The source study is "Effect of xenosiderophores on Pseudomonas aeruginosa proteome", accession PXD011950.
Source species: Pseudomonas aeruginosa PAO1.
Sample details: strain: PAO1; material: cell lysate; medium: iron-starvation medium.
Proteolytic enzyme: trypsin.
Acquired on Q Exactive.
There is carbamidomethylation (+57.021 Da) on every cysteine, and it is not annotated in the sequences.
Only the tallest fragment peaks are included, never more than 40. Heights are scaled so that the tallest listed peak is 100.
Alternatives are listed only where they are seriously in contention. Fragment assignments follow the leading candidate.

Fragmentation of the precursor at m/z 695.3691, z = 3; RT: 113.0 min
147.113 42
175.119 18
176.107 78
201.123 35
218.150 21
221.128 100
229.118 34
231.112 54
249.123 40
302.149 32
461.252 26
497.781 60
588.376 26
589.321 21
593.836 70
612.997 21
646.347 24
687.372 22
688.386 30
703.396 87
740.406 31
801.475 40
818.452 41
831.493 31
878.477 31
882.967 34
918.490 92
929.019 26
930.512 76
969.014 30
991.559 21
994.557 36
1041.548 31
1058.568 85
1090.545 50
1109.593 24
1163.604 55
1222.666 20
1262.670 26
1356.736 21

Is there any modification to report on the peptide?
No, none to report.

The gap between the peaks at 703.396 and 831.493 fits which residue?
With a residue mass of 128.095, lysine (K) matches the gap of 128.097.

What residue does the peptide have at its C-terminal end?
The residue is lysine (K).

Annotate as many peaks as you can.
* 147.113 = y1 +K
* 588.376 = y5
* 703.396 = y6 +D
* 831.493 = y7 +K
* 994.557 = y8 +Y
* 497.781 = y8++
* 1109.593 = y9 +D
* 1222.666 = y10 +I
* 740.406 = y12++ +KE
* 818.452 = y14++ +GV
* 882.967 = y15++ +E
* 918.490 = y16++ +A
* 969.014 = y17++ +T
* 646.347 = y17+++
* 249.123 = b2 +FT
* 1090.545 = b10
* 231.112 = b2-H2O
* 302.149 = b3-H2O
* 221.128 = a2
* 201.123 = int(ID-CO)
* 229.118 = int(ID)

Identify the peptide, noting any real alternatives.
FTAEGVKEIDYKDLNTLK
How sure: 0.99